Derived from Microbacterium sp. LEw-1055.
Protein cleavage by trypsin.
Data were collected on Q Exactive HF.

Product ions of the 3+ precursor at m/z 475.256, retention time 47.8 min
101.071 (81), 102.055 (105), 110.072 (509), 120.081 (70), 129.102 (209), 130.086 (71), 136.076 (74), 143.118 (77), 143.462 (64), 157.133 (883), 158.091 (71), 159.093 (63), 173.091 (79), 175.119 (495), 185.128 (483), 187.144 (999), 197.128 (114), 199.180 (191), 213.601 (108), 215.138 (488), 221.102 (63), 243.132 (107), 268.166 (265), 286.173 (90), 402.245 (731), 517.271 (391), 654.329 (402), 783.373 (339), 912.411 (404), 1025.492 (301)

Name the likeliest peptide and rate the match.
LATLLEEHDGAVR
Estimated probability: 0.99

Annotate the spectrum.
102.055 [imm. E], 110.072 [imm. H], 157.133 [a2+], 158.091 [y1-NH3+], 173.091 [AT internal], 175.119 [y1+], 185.128 [b2+], 187.144 [TL-CO internal], 197.128 [TL-H2O internal], 215.138 [TL internal], 243.132 [LE internal], 268.166 [b3-H2O+], 286.173 [b3+], 402.245 [y4+], 517.271 [y5+], 654.329 [y6+], 783.373 [y7+], 912.411 [y8+], 1025.492 [y9+]

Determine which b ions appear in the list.
b2 and b3.

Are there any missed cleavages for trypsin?
It has none.

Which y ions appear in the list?
y1, y4, y5, y6, y7, y8 and y9.